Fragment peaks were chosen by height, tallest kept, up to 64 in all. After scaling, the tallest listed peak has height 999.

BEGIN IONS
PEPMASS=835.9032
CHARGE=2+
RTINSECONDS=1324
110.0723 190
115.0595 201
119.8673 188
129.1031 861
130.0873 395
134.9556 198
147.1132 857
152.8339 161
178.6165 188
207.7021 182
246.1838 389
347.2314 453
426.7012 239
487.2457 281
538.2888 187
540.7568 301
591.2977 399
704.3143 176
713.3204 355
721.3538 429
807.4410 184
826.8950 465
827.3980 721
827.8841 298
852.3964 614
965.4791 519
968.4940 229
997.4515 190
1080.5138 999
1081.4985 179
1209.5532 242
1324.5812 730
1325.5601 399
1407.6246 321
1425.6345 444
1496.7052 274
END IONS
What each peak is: 1080.5138 = b9; 129.1031 = y1-H2O; 147.1132 = y1; 1324.5812 = b11; 827.3980 = p-NH3++; 852.3964 = b7; 965.4791 = b8; 826.8950 = p-H2O++; 347.2314 = y3; 1425.6345 = b12; 721.3538 = b6; 591.2977 = y5; 130.0873 = y1-NH3; 246.1838 = y2; 713.3204 = b12++; 1407.6246 = b12-H2O; 540.7568 = b9++; 487.2457 = b4; 1496.7052 = y13-H2O; 1209.5532 = b10; 426.7012 = b7++
Candidate: RQAMAYMLDEDTVK
Estimated probability: 0.99
Modified residues: none
Calculated mass: 1669.7804 Da
Explained intensity: 77%
Bond coverage: 9 of 13
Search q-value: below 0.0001
Protein match: Large ribosomal subunit protein bL17 (rplQ, A0A8S0W6V1)
Residues: 60-73
Observed mass: 1669.792 Da
Order not shown by the fragments: R1-M4, A5-Y6

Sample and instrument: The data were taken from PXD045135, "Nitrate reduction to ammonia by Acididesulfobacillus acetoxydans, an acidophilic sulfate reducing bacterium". The material is from Acididesulfobacillus acetoxydans. The digest was prepared with trypsin. Fragmentation by HCD; spectra measured on Orbitrap Exploris 480.